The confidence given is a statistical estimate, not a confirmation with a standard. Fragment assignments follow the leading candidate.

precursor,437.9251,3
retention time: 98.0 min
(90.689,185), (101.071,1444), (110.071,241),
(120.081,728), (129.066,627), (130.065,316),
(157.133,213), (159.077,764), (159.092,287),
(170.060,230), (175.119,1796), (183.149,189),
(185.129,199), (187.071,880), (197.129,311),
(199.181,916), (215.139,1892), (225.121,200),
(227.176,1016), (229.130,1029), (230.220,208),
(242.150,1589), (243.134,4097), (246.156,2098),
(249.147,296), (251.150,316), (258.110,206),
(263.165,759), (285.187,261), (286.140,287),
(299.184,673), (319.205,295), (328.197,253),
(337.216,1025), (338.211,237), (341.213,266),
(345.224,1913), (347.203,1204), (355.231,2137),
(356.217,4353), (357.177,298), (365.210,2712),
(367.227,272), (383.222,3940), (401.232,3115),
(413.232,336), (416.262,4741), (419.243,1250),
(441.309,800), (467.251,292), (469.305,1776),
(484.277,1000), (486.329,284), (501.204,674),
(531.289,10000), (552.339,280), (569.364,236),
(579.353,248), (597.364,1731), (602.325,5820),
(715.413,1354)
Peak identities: 101.071 imm Q; 157.133 int. IA-CO; 159.077 int. AD-CO; 175.119 y1; 185.129 int. IA; 187.071 int. AD; 199.181 int. IL-CO; 215.139 a2; 225.121 b2-H2O; 227.176 int. IL; 229.130 y2-NH3; 242.150 int. LQ; 243.134 b2; 246.156 y2; 258.110 int. ADA; 286.140 int. DAV; 328.197 y3-NH3; 338.211 b3-H2O; 345.224 y3; 355.231 int. ILQ; 356.217 b3; 357.177 int. ADAV; 413.232 y8-H2O²⁺; 416.262 y4; 441.309 a4; 469.305 b4; 484.277 int. EILQ; 531.289 y5; 569.364 a5; 579.353 b5-H2O; 597.364 b5; 602.325 y6; 715.413 y7
Possible identities:
#1 LEILQIADAVAR (0.99)
Mass error: -1.8 ppm
Bonds covered: 10 of 11
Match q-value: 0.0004
Neutral mass: 1310.753 Da
Order taken from the database: L1-E2

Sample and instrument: Origin (species): Methylocystis hydrogenophila. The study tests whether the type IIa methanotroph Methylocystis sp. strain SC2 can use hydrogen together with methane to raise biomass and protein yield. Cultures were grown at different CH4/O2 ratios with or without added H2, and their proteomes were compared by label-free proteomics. Sample details: strain: SC2; material: cells. Protease used: trypsin. Data acquired on Q Exactive.